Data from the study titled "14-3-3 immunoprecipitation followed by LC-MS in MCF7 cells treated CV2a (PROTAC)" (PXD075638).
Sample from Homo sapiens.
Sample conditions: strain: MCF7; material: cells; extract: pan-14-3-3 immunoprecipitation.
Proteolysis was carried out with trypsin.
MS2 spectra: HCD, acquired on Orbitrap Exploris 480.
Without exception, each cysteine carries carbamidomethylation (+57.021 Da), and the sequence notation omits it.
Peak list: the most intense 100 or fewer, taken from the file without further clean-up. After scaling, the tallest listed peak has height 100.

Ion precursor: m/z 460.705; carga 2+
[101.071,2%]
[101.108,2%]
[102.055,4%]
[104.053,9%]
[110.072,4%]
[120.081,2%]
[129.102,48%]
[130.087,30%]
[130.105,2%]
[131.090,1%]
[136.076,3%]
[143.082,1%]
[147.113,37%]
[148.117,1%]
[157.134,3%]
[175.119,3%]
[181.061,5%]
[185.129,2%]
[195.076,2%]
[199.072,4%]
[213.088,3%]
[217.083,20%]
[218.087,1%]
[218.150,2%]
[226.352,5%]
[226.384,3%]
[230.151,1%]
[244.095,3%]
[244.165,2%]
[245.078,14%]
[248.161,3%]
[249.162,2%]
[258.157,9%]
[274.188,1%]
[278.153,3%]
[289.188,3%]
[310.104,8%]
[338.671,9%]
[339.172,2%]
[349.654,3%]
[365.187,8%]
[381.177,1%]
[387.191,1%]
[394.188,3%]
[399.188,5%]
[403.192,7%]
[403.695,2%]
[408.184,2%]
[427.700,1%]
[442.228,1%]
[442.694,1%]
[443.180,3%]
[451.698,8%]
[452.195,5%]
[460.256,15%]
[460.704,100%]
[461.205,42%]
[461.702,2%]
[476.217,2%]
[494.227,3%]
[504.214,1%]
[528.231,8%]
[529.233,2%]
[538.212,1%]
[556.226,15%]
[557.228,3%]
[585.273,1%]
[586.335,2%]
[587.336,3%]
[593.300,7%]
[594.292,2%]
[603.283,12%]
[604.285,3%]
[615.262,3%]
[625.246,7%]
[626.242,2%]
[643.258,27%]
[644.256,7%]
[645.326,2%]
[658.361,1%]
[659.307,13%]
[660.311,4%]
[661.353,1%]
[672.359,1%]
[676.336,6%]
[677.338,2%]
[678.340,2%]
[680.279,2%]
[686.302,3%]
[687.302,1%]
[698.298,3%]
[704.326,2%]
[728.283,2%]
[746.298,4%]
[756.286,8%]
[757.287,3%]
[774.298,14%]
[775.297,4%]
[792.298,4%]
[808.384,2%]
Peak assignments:
m/z 147.113: y1
m/z 278.153: y2
m/z 365.187: y3
m/z 494.227: y4
m/z 556.226: b5
m/z 643.258: b6
m/z 774.298: b7
m/z 129.102: y1-H2O
m/z 130.087: y1-NH3
m/z 476.217: y4-H2O
m/z 676.336: y6-H2O
m/z 338.671: y6-H2O(2+)
m/z 538.212: b5-H2O
m/z 625.246: b6-H2O
m/z 756.286: b7-H2O
m/z 199.072: a2
m/z 528.231: a5
m/z 615.262: a6
m/z 746.298: a7
m/z 451.698: precursor-H2O(2+)
m/z 460.704: precursor(2+)
m/z 461.205: int LESM
m/z 101.071: immonium Q
m/z 101.108: immonium K
m/z 102.055: immonium E
m/z 104.053: immonium M
m/z 130.105: y1-H2O iso1
m/z 131.090: y1-NH3 iso1
m/z 148.117: y1 iso1
m/z 339.172: y6-H2O(2+) iso1
m/z 452.195: precursor-H2O(2+) iso1
m/z 529.233: a5 iso1
m/z 557.228: b5 iso1
m/z 644.256: b6 iso1
m/z 677.338: y6-H2O iso1
m/z 757.287: b7-H2O iso1
m/z 775.297: b7 iso1
Best match: [Gln->pyro-Glu]-QDSLESMK 80% or other 20%
Measured neutral mass: 919.395 Da